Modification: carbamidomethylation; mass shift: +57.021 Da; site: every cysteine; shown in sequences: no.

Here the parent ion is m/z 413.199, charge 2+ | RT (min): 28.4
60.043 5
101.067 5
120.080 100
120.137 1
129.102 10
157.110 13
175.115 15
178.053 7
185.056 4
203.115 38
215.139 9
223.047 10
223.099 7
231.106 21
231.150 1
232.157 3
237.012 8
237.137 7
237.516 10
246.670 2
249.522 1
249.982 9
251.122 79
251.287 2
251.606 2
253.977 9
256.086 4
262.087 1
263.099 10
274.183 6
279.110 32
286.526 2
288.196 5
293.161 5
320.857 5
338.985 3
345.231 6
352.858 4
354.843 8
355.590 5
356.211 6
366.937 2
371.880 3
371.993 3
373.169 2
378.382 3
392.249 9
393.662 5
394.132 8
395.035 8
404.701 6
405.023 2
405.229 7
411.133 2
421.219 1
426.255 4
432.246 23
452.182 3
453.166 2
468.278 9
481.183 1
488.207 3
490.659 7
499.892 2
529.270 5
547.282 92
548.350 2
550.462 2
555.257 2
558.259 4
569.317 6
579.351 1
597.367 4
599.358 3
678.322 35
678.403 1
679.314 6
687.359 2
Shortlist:
- FMDSAVR, probability 0.80
Precursor neutral mass: 824.383 Da
Identified fragments: y2 274.18 | y3 345.23 | y5 547.28 | y6 678.32 | b4 481.18 | y1-H2O 157.11 | y5-H2O 529.27 | a2 251.12 | internal DSAV 373.17 | imm. S 60.04 | imm. F 120.08

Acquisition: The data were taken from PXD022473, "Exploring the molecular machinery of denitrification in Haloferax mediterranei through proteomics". The sample was taken from Haloferax mediterranei ATCC 33500. Experimental condition: strain: R-4 (ATCC 33500); material: membrane fraction (detergent micelles); genotype: wild type; treatment: anaerobic with 50 mM nitrate (denitrifying); time: 6 days anaerobic incubation; medium: 20% salt water with 0.5% yeast extract; extract: Triton X-100 solubilised membrane proteins; method: reversed-phase peptide LC, positive ESI QTOF, Auto MS/MS. The enzyme used for digestion was trypsin. Fragment ions were generated by CID.